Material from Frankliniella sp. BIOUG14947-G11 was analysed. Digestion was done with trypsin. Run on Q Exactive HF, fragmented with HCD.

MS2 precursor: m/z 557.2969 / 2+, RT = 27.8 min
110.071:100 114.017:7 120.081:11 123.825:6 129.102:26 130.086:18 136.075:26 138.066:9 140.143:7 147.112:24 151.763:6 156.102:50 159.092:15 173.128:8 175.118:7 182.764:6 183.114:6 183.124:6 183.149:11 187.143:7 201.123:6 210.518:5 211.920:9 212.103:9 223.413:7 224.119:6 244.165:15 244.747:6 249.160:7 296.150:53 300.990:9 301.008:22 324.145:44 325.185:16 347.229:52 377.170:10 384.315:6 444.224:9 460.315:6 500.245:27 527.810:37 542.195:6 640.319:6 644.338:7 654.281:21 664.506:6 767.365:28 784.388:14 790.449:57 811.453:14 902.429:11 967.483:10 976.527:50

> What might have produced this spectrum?
1. HWAQMIK[Lactyl]K | 0.90

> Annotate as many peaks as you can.
ion	m/z
y1	147.112
y2	347.229
y3	460.315
y6	790.449
y7	976.527
b2	324.145
b5	654.281
b6	767.365
b7	967.483
y1-H2O	129.102
y1-NH3	130.086
b3-H2O	377.170
a2	296.150
int(AQMI)	444.224
imm H	110.071
imm W	159.092

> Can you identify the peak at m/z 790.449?
The peak at m/z 790.449 belongs to y6, i.e. the last 6 residues (AQMIKK), charge 1+.

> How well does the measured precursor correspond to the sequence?
Calculation gives m/z 557.2973, hence an error of -0.8 ppm.

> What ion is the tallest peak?
m/z 110.071 represents imm H, namely the immonium ion of histidine.

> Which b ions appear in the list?
b2, b5, b6 and b7.